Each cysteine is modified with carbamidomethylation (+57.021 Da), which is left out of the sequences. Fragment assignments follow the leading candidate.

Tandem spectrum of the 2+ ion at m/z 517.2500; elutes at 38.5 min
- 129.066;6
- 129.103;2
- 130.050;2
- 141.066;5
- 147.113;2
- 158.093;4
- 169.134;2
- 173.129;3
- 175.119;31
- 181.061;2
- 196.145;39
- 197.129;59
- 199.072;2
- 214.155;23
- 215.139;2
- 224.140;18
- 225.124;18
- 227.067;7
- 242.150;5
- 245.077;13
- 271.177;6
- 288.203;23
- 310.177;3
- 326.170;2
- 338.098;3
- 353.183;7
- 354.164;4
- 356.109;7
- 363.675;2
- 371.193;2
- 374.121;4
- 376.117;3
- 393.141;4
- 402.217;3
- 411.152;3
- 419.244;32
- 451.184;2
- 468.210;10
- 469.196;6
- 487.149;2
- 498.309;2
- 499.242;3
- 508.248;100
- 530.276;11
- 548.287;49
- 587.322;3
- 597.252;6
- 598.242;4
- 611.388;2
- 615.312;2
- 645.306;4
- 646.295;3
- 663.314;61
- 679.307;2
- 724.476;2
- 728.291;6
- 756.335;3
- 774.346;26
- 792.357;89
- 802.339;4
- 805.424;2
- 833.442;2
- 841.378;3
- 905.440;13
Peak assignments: 175.12 [y1 +R]; 288.20 [y2 +L]; 419.24 [y3 +M]; 548.29 [y4 +E]; 663.31 [y5 +D]; 792.36 [y6 +Q[Deamidated]]; 905.44 [y7 +L]; 242.15 [b2 +QL]; 371.19 [b3 +Q[Deamidated]]; 158.09 [y1-NH3]; 271.18 [y2-NH3]; 402.22 [y3-NH3]; 530.28 [y4-H2O]; 645.31 [y5-H2O]; 774.35 [y6-H2O]; 224.14 [b2-H2O]; 225.12 [b2-NH3]; 353.18 [b3-H2O]; 354.16 [b3-NH3]; 468.21 [b4-H2O]; 469.20 [b4-NH3]; 597.25 [b5-H2O]; 598.24 [b5-NH3]; 728.29 [b6-H2O]; 841.38 [b7-H2O]; 214.16 [a2]; 508.25 [precursor-H2O²⁺]; 245.08 [internal Q[Deamidated]D]; 356.11 [internal Q[Deamidated]DE-H2O]; 374.12 [internal Q[Deamidated]DE]; 376.12 [internal DEM]
Best match: QLQ[Deamidated]DEMLR (0.90)
PTMs: deamidation on Q3
Elemental formula: C42H72N12O16S
Theoretical neutral mass: 1032.4910 Da
Precursor mass error: -5.4 ppm
Matched intensity: 77%
Bond coverage: 7 of 7
Precursor neutral mass: 1032.485 Da
Residues the ladder does not order: none

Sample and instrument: The material is from Homo sapiens. Digestion: trypsin. Fragmentation method: HCD.